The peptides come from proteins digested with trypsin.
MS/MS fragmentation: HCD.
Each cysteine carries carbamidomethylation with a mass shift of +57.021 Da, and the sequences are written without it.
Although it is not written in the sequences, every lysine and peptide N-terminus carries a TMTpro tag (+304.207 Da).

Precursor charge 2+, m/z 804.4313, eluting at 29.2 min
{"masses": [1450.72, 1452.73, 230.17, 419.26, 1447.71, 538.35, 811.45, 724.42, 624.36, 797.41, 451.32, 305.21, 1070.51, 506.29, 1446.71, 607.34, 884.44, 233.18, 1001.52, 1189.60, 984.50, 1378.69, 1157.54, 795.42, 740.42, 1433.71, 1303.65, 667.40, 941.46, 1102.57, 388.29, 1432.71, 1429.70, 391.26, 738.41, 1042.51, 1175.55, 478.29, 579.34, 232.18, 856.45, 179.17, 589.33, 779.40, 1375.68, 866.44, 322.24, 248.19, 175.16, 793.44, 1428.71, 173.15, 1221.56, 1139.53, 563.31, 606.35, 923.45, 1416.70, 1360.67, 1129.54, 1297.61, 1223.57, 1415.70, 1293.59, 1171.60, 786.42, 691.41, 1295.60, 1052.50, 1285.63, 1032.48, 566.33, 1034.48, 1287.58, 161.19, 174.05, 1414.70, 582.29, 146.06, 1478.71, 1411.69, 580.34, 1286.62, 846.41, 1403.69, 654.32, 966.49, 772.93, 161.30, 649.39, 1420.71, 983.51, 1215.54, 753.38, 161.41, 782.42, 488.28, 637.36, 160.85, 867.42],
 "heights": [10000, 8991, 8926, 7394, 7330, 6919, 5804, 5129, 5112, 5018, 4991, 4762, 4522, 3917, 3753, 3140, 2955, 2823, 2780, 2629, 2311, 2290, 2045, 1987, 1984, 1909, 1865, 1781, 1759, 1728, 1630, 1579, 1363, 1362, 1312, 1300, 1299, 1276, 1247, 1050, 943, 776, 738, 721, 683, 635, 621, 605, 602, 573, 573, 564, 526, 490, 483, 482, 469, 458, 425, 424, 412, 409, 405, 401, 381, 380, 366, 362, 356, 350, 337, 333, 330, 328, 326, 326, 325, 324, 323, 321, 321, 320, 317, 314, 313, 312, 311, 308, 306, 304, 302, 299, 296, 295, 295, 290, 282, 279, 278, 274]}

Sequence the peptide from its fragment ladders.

At charge 2+, a precursor m/z of 804.4313 gives a neutral mass of 1606.848 Da.

y series, read from the C-terminus, beginning at water plus a proton (19.018):
y1 451.32: +432.30 = K(+304.21)
y2 538.35: +87.03 = S
y3 667.40: +129.05 = E
y4 724.42: +57.02 = G
y5 811.45: +87.03 = S
y6 1001.52: +190.07 = W(+3.99)
y7 1102.57: +101.05 = T
y8 1189.60: +87.03 = S
Subtract the last y ion from the whole peptide (MH+): 418.26 = N with the terminal +304.21

With a proton (1.007) as the starting point, the b ladder from the N-terminus reads:
b1 419.26: +418.25 = N with the terminal +304.21
b2 506.29: +87.03 = S
b3 607.34: +101.05 = T
b4 797.41: +190.07 = W(+3.99)
b5 884.44: +87.03 = S
b6 941.46: +57.02 = G
b7 1070.51: +129.05 = E
b8 1157.54: +87.03 = S
Last b ion to MH+ minus water: 432.30 = K(+304.21)

Peptide: NSTW(kyn)SGESK | calculated mass: 1606.845 Da.

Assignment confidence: 0.90
Peaks accounted for:
y1: 451.32
y2: 538.35
y3: 667.40
y4: 724.42
y5: 811.45
y6: 1001.52
y7: 1102.57
y8: 1189.60
b1: 419.26
b2: 506.29
b3: 607.34
b4: 797.41
b5: 884.44
b6: 941.46
b7: 1070.51
b8: 1157.54
y3-H2O: 649.39
y5-H2O: 793.44
y6-H2O: 983.51
y6-NH3: 984.50
y8-H2O: 1171.60
b2-H2O: 488.28
b3-H2O: 589.33
b4-H2O: 779.40
b5-H2O: 866.44
b5-NH3: 867.42
b6-H2O: 923.45
b7-H2O: 1052.50
b8-H2O: 1139.53
a1: 391.26
a2: 478.29
a3: 579.34
a5: 856.45
a7: 1042.51
a8: 1129.54
precursor-H2O^2: 795.42
intact tag: 305.21